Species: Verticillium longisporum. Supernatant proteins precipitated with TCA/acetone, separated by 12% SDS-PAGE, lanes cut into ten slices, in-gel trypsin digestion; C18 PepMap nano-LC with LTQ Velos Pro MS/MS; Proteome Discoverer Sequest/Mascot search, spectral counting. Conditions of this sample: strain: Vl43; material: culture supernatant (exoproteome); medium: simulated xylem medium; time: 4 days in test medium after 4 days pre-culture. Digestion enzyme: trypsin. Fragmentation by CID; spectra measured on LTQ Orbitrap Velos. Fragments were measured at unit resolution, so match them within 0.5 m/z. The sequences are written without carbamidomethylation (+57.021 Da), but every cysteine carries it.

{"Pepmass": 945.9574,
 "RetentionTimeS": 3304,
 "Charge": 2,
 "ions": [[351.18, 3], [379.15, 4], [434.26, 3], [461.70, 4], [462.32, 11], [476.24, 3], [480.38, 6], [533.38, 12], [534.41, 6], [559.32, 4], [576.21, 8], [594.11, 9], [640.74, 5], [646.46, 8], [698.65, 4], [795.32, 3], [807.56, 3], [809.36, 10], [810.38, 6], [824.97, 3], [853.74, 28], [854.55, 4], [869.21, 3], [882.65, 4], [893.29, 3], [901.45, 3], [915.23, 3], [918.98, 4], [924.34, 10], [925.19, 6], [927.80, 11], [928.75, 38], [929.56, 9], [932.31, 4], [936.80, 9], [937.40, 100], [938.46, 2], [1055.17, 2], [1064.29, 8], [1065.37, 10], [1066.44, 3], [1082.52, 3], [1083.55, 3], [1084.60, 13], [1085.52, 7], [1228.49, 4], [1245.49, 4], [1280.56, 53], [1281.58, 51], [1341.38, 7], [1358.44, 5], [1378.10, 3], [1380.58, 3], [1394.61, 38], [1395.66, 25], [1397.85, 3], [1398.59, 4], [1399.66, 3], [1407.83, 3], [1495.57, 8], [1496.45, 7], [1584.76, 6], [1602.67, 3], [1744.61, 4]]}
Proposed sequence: QGPLTNPVCDYLGWE[Methyl]K
Conf.: good
Chemical formula: C85H127N21O26S; Monoisotopic mass: 1889.8982 Da; Share of listed intensity explained: 71%; Bond coverage: 10 of 15; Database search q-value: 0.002; Neutral mass: 1889.900 Da
Marked peaks: precursor-H2O 2+ at 937.40 | y10 at 1280.56 | y10 iso1 at 1281.58 | y11 at 1394.61 | y14 2+ at 853.74 | y11 iso1 at 1395.66 | y8 at 1084.60 | y4 at 533.38 | b10-NH3 at 1065.37 | y7 at 924.34 | y6 at 809.36 | b6-NH3 at 594.11 | y12 at 1495.57 | y5 at 646.46 | y8 iso1 at 1085.52 | y12 iso1 at 1496.45 | b14-NH3 at 1584.76 | b5-NH3 at 480.38 | y7 iso1 at 925.19 | y6 iso1 at 810.38 | b12 at 1358.44 | y10 2+ at 640.74 | b11-NH3 at 1228.49 | b13-NH3 at 1398.59 | b11 at 1245.49 | b4-NH3 at 379.15 | b8 at 807.56 | y3 at 476.24 | b13-NH3 iso1 at 1399.66 | b10 at 1082.52